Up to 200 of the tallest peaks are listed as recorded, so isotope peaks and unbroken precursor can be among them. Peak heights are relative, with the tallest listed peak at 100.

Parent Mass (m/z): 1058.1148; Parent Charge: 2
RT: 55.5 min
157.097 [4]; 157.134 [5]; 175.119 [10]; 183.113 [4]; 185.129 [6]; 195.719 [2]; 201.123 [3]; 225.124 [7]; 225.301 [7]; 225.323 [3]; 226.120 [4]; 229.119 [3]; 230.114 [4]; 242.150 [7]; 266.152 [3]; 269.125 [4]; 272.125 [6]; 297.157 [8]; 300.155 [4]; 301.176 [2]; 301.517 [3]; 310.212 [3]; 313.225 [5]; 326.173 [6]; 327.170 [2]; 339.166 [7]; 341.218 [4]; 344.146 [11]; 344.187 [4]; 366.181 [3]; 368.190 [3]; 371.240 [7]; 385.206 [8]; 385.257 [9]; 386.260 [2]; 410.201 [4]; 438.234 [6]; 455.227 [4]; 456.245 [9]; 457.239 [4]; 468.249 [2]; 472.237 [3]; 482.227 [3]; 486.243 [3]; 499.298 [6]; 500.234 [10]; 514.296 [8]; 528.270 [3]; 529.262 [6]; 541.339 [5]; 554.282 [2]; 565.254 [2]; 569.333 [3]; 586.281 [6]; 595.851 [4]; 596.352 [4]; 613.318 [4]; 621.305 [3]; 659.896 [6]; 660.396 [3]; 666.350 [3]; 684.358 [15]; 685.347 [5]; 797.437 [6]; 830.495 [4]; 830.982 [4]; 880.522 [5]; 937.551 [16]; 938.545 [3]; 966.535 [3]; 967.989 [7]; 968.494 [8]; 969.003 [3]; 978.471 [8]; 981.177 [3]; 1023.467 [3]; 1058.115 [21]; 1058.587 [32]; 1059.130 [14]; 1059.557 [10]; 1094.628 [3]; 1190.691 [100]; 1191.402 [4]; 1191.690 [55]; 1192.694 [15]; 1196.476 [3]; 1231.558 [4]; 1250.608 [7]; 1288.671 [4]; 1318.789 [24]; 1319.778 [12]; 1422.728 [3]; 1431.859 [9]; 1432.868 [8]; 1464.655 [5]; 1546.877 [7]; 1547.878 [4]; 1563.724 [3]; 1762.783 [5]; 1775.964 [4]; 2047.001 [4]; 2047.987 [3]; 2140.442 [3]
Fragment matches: 175.119 is y1; 385.257 is y3; 514.296 is y4; 880.522 is y8; 937.551 is y9; 1190.691 is y12; 595.851 is y12 2+; 1318.789 is y13; 659.896 is y13 2+; 1431.859 is y14; 1546.877 is y15; 830.495 is y16 2+; 185.129 is b2; 242.150 is b3; 341.218 is b4; 456.245 is b5; 569.333 is b6; 684.358 is b7; 797.437 is b8; 438.234 is b5-H2O; 666.350 is b7-H2O; 157.134 is a2; 313.225 is a4; 541.339 is a6; 1058.115 is precursor 2+; 157.097 is internal-GV; 201.123 is internal-DL-CO; 229.119 is internal-DL; 272.125 is internal-GVD; 300.155 is internal-VAE; 344.146 is internal-DLD; 385.206 is internal-IGVD; 386.260 is y3 isotope; 596.352 is y12 2+ isotope; 660.396 is y13 2+ isotope; 1191.690 is y12 isotope; 1192.694 is y12 2nd isotope; 1432.868 is y14 isotope; 1547.878 is y15 isotope
Call: AIGVDLDIKPGVGPVVAEPIR, 99%
Precursor error: +2.4 ppm | Share of listed intensity explained: 57% | Bonds covered: 13 of 20 | Precursor neutral mass: 2114.215 Da | Residues the ladder does not order: A1-I2, P10-V12, P14-A17, P19-I20

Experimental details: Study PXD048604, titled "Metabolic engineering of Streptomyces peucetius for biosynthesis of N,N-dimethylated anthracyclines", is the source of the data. Taxonomy: Streptomyces peucetius subsp. caesius. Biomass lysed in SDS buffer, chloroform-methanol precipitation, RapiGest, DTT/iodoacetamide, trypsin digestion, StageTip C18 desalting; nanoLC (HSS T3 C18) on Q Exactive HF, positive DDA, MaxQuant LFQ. Proteins were digested with trypsin. Data were collected with HCD fragmentation on Q Exactive HF.